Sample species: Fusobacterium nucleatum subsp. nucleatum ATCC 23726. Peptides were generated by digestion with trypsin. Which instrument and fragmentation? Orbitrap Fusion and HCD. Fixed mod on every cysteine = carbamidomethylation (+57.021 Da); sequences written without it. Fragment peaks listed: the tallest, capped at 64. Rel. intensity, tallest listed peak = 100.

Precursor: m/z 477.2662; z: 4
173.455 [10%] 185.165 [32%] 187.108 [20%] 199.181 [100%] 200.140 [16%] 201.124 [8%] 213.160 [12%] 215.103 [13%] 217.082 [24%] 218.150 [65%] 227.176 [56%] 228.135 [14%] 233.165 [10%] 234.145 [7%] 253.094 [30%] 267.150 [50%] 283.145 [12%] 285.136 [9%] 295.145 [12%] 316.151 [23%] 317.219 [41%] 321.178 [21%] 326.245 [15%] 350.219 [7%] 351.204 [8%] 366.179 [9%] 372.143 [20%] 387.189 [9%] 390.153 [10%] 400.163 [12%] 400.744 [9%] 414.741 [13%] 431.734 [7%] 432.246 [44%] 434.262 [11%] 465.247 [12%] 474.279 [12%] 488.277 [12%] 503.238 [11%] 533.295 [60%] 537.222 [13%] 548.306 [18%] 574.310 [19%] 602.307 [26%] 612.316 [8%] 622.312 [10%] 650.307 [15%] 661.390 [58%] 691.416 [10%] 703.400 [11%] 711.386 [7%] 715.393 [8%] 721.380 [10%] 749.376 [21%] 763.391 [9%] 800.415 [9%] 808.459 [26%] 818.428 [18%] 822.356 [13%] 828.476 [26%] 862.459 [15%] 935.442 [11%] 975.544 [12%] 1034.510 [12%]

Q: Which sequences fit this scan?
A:
1) LIVIHDHFLDGLTDVAK 99%

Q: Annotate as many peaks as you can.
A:
* 218.15 = y2 +AK
* 317.22 = y3 +V
* 432.25 = y4 +D
* 533.30 = y5 +T
* 267.15 = y5^2+
* 703.40 = y7 +GL
* 818.43 = y8 +D
* 227.18 = b2 +LI
* 326.25 = b3 +V
* 691.42 = b6 +IHD
* 828.48 = b7 +H
* 414.74 = b7^2+
* 975.54 = b8 +F
* 488.28 = b8^2+
* 200.14 = y2-18
* 201.12 = y2-17
* 800.42 = y8-18
* 199.18 = a2
* 185.17 = internal IV-28
* 187.11 = internal DV-28
* 213.16 = internal IV
* 215.10 = internal DV
* 217.08 = internal TD
* 253.09 = internal HD
* 285.14 = internal HF
* 316.15 = internal TDV
* 350.22 = internal VIH
* 366.18 = internal IHD
* 387.19 = internal DGLT
* 390.15 = internal HDH
* 400.16 = internal DHF
* 465.25 = internal VIHD
* 503.24 = internal IHDH
* 537.22 = internal HDHF

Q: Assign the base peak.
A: For m/z 199.181, the assignment is a2: the first 2 residues (LI), charge 1+, minus CO.